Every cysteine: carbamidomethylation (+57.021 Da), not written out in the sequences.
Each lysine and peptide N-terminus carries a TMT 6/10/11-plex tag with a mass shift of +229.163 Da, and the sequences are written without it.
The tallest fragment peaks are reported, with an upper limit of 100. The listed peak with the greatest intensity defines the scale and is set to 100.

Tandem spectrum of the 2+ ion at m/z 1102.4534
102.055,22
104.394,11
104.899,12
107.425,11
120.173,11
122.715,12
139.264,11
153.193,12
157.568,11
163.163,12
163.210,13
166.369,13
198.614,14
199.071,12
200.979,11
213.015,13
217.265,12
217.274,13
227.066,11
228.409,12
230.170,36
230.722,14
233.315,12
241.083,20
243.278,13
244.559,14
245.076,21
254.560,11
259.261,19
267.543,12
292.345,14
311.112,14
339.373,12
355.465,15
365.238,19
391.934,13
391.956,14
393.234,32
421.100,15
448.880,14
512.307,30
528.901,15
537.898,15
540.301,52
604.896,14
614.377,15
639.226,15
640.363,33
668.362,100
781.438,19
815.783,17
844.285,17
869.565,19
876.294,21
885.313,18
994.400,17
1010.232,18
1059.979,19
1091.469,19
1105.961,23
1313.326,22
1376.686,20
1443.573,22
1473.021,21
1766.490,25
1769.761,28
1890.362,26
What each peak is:
102.055 → imm. E
230.170 → tag ion
245.076 → y2-H2O
365.238 → a1
393.234 → b1
512.307 → a2
540.301 → b2
640.363 → a3
668.362 → b3
781.438 → b4
1769.761 → b12
Top hit: YFQINNEDEEEEDGDE (90%)
Mods: only the fixed ones | Chemical formula: C89[13C]4H131N20[15N]O41 | Calculated monoisotopic mass: 2202.8916 Da | Precursor mass error: +0.3 ppm | Explained intensity: 32% | Bond coverage: 5 of 15 | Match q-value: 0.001 | Source protein: Large ribosomal subunit protein eL22 (MGAL_10B090182, A0A8B6F9E7) | Protein positions: 119-134 | Measured neutral mass: 2202.892 Da | Residues whose order the peaks leave open: N5-E12, D13-E16

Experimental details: This sample is of Mytilus galloprovincialis origin. Sample details: material: oocytes; multiplexed conditions: seawater control, DMSO 1.5 M, ethylene glycol 1.5 M, each cryoprotectant with flash freezing or monitored slow freezing; fraction: 1. Peptides were generated by digestion with trypsin. Data were collected on LTQ Orbitrap Elite.